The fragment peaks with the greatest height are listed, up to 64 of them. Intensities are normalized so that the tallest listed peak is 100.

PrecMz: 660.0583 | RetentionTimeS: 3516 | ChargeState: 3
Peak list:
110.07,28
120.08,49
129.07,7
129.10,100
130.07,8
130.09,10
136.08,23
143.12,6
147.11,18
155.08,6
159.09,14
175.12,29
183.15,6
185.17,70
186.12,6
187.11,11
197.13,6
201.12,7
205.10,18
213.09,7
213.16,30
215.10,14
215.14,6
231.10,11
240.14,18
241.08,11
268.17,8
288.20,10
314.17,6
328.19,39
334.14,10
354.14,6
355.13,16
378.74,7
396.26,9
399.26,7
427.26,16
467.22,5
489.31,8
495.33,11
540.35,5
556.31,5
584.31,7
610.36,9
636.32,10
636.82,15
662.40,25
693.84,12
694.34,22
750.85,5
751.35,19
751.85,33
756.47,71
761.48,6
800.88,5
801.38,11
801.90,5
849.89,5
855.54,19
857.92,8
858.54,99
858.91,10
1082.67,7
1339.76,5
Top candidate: IVDVLVEQNIVPGIKVDK, probability 0.99
Formula: C90H156N22O27; Cleavages seen: 10 of 17; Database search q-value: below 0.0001; Observed mass: 1977.153 Da
Ion assignments: y1 = 147.11, y4 = 489.31, y7 = 756.47, y7²⁺ = 378.74, y8 = 855.54, y10 = 1082.67, y12 = 1339.76, b2 = 213.16, b3 = 328.19, b4 = 427.26, b5 = 540.35, y1-H2O = 129.10, y1-NH3 = 130.09, a2 = 185.17, a4 = 399.26, int PGI = 268.17, int VDV = 314.17, int PGIK = 396.26, int PGIKV = 495.33, int PGIKVD = 610.36

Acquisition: Protein cleavage by trypsin. Dissociation method: HCD.